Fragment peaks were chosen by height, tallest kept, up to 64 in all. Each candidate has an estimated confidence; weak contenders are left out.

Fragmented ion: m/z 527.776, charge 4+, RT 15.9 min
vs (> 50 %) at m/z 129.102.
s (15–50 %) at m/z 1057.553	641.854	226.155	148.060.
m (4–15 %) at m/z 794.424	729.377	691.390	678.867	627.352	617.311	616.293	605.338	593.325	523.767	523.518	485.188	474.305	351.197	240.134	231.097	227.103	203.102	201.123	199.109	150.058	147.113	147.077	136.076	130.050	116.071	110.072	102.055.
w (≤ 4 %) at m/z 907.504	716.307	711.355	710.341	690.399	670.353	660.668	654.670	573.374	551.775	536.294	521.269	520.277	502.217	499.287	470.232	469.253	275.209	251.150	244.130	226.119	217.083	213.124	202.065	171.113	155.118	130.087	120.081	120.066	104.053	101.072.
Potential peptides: {"KEEDIHPRNPPKYDKIE": "90%"}
Molecular formula: C93H146N26O30; Intensity explained: 24%; Bonds covered: 4 of 16; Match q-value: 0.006; Measured neutral mass: 2107.075 Da
Assigned peaks: immonium E (102.055); immonium H (110.072); y1-H2O (130.050); immonium Y (136.076); y1 (148.060); b2-H2O (240.134); b4-NH3 (485.188); b4 (502.217); internal-YDKI (520.277); p-NH3++++ (523.518); p-NH3++++ iso1 (523.767); y13+++ (536.294); y16+++ (660.668); y11-NH3++ (670.353); y11++ (678.867)
Likely also present: TEKEQIVPKPEEEVAQKK/4 at m/z 528.29, with y1 (147.113); b2 (231.097); y2 (275.209); y4 (474.305); y5 (573.374); b5 (616.293); b6 (729.377); y9 (1057.553)

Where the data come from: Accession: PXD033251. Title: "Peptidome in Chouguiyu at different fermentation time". Species of origin: Siniperca chuatsi. Experimental condition: material: fermented fish (Chouguiyu); treatment: spontaneous fermentation; time: 8 days fermentation; extract: peptide extract (0.01 M HCl, ethanol deproteinised). No protease digestion was performed before the peptides were measured. The instrument was Q Exactive HF, and the fragmentation method was HCD.